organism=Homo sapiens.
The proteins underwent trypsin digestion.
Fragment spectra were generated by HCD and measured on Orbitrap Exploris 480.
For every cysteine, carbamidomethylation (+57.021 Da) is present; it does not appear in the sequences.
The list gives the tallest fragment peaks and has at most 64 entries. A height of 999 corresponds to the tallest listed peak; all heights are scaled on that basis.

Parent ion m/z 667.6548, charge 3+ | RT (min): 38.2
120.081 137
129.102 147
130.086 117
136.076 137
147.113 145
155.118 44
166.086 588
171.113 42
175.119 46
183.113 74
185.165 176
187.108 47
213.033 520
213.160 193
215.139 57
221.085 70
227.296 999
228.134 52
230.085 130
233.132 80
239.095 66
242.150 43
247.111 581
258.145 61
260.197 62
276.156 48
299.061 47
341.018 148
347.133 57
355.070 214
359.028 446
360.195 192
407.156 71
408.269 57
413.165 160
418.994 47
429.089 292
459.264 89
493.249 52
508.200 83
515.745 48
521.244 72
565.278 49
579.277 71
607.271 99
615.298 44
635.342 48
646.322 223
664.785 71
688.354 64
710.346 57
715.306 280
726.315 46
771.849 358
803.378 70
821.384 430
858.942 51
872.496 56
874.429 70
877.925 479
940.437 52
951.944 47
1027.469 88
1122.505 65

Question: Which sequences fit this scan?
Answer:
1) VM[+15.9949]IVITDGESHDSPDLEK	99%

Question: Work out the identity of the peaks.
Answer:
y1-H2O	129.102
y1-NH3	130.086
y1	147.113
b2-CH4SO	183.113
b2	247.111
y2-H2O	258.145
y2	276.156
b3	360.195
b4	459.264
y11++	607.271
parent-CH4SO+++	646.322
y12++	664.785
y6	688.354
y13++	715.306
y14++	771.849
y7	803.378
y15++	821.384
y16++	877.925
y8	940.437
y9	1027.469

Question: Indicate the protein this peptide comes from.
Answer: Integrin alpha-11 (ITGA11, Q9UKX5), residues 265 to 282.

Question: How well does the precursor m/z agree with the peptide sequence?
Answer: Since the calculated m/z is 667.6542, the error works out to +0.9 ppm.